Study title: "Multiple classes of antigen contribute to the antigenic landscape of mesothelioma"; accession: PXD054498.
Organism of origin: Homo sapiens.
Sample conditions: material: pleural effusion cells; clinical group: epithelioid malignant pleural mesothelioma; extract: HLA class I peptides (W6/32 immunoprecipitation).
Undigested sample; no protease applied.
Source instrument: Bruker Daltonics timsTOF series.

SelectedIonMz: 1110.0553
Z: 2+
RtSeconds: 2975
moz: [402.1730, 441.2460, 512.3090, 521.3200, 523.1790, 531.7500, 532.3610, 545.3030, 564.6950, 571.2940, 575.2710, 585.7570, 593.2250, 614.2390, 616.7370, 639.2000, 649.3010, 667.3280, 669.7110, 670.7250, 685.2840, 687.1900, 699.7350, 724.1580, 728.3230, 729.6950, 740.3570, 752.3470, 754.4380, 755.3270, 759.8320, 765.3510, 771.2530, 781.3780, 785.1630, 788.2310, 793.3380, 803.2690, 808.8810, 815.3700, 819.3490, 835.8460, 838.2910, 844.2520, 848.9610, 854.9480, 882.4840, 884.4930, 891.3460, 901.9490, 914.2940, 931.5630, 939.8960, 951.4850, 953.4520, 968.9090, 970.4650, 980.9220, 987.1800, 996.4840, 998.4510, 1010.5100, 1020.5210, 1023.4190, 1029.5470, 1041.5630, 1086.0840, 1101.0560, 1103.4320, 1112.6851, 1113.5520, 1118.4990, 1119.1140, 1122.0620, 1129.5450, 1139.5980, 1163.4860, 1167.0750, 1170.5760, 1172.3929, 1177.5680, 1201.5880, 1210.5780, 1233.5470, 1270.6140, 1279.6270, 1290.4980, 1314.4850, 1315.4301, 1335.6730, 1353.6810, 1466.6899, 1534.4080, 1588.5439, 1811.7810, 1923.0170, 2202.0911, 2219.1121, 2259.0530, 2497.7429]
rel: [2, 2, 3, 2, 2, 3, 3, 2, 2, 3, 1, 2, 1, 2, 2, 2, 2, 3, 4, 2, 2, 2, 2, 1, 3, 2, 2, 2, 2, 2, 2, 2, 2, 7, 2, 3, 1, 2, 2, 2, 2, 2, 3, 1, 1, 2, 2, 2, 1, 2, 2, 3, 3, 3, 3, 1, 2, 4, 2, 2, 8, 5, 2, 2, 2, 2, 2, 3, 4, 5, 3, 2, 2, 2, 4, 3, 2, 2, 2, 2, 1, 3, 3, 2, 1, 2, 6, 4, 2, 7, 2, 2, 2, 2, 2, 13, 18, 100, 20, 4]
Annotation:
m/z 667.3280: y5+
m/z 781.3780: y6+ +N
m/z 951.4850: y8+ +GI
m/z 512.3090: b5+
m/z 754.4380: b7+ +LE
m/z 882.4840: b8+ +Q
m/z 1139.5980: b10+ +QE
m/z 854.9480: b15++
m/z 1923.0170: b17+ +LT
m/z 531.7500: y9-H2O++
m/z 1010.5100: b18-H2O++
m/z 1101.0560: precursor-H2O++
m/z 2219.1121: precursor+
Matches:
- IVLDALEQQEEGINRLTDY (probable, 90%)
Modifications: none
Formula: C96H155N25O35
Matched intensity: 38%
Bonds covered: 9 of 18
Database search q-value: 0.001
Protein: PRA1 family protein 3 (ARL6IP5, O75915)
Protein positions: 164-182
Organism: Homo sapiens
Observed mass: 2218.096 Da
Stretches of unproven order: I1-A5, L6-E7, Q9-E10, G12-I13, L16-T17, D18-Y19